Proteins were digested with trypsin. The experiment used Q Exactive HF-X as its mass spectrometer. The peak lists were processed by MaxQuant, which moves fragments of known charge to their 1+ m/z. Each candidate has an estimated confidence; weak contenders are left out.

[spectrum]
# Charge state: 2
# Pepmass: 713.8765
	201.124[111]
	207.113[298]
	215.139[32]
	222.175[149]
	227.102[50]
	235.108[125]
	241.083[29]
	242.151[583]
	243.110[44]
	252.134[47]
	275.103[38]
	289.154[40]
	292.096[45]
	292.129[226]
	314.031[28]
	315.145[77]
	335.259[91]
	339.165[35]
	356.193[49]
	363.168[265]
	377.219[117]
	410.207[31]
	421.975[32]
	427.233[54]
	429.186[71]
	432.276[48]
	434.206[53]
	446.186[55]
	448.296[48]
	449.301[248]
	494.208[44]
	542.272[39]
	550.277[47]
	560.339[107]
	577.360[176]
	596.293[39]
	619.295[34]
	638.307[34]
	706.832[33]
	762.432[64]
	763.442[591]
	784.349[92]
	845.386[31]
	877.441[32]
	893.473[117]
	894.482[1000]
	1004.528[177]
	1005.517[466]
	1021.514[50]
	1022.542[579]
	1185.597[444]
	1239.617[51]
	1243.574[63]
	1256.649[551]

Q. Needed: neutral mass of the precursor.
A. 1425.738 Da, from (m/z − 1.00728) × 2.

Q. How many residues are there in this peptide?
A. 12 amino acid residues.

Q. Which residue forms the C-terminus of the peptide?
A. It is lysine (K).

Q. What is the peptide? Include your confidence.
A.
* AVAYQMWQNLAK[Label:2H(4)] [99%]

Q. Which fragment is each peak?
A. 222.175 y2, 335.259 y3, 449.301 y4, 577.360 y5, 763.442 y6, 894.482 y7, 1022.542 y8, 1185.597 y9, 1256.649 y10, 242.151 b3, 432.276 y4-NH3, 560.339 y5-NH3, 877.441 y7-NH3, 1005.517 y8-NH3, 1239.617 y10-NH3, 207.113 internal AY-CO, 235.108 internal AY, 243.110 internal QN, 292.129 internal YQ, 315.145 internal WQ, 356.193 internal QNL, 363.168 internal AYQ, 427.233 internal QNLA, 429.186 internal WQN, 446.186 internal QMW, 494.208 internal AYQM, 542.272 internal WQNL